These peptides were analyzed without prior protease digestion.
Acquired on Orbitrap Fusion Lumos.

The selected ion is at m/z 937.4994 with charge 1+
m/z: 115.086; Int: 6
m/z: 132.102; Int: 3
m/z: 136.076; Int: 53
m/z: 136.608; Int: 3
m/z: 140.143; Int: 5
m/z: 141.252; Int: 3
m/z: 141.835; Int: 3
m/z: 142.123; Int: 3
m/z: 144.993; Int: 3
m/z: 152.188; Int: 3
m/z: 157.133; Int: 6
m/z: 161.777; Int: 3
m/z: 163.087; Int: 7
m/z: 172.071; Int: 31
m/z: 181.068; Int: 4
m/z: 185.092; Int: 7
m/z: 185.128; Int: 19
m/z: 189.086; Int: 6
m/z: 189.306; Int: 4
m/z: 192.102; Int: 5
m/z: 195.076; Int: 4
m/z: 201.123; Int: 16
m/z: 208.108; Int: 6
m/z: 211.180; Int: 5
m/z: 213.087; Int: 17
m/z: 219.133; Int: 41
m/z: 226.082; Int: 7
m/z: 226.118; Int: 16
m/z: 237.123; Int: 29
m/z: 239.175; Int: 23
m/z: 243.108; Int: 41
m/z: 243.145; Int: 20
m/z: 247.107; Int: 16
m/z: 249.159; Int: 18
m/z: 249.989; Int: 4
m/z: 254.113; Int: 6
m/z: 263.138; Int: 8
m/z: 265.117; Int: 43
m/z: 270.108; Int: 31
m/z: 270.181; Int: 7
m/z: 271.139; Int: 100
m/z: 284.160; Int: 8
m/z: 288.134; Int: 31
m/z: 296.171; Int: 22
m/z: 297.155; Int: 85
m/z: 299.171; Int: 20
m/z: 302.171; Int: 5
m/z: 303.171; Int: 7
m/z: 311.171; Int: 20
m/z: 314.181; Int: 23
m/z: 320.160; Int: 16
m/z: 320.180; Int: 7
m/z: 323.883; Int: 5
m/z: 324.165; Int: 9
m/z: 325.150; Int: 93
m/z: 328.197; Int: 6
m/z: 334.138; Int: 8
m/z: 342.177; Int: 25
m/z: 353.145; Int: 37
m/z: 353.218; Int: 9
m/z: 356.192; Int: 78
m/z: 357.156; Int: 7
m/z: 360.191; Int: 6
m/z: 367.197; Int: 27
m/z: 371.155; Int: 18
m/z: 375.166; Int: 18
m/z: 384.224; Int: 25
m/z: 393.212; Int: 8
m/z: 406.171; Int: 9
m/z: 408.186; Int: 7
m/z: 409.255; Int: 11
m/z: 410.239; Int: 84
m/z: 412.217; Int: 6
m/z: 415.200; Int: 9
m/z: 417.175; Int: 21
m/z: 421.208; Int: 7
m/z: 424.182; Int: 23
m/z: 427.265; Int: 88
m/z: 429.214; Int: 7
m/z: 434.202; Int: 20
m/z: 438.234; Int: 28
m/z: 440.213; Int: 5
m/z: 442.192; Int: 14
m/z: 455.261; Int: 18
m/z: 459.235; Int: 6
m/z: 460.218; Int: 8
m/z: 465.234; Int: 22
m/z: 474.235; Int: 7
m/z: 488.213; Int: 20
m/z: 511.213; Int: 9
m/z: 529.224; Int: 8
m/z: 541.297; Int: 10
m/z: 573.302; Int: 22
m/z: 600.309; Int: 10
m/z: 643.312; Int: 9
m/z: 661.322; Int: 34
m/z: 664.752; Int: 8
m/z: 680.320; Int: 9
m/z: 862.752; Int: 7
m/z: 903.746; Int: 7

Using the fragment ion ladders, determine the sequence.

Precursor: m/z 937.4994; charge: 1+; neutral mass: 936.492 Da.

Take water plus a proton (19.018) as the start and read the y series from the C-terminus:
y1 132.102: +113.084 = L/I
y2 219.133: +87.031 = S
y3 320.180: +101.047 = T
From the final y ion to the full peptide (MH+): 617.32 = residues left unassigned

b ladder, starting at 1.007 for a proton, read from the N-terminus:
b2 185.128: +184.121 = a gap that fits A + L/I (order open)
b3 299.171: +114.043 = N
b4 356.192: +57.021 = G
b5 455.261: +99.069 = V

b 455.261 plus y 320.180 differs from the neutral mass plus two protons by 163.07 = Y

Partial sequence: (184.121 Da)NGVYTSL. Mass does not tell L from I, so L stands for either.

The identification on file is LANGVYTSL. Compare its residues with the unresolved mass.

184.121 Da is LA, whose residues add up to 184.121.
The peptide's calculated mass is 936.492 Da.

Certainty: 0.99
Explained peaks: y1 (132.102), y2 (219.133), y3 (320.180), b2 (185.128), b3 (299.171), b4 (356.192), b5 (455.261), y2-H2O (201.123), y3-H2O (302.171), y4-H2O (465.234), b5-NH3 (438.234), b6-H2O (600.309), a2 (157.133), a4 (328.197), a5 (427.265), imm. Y (136.076)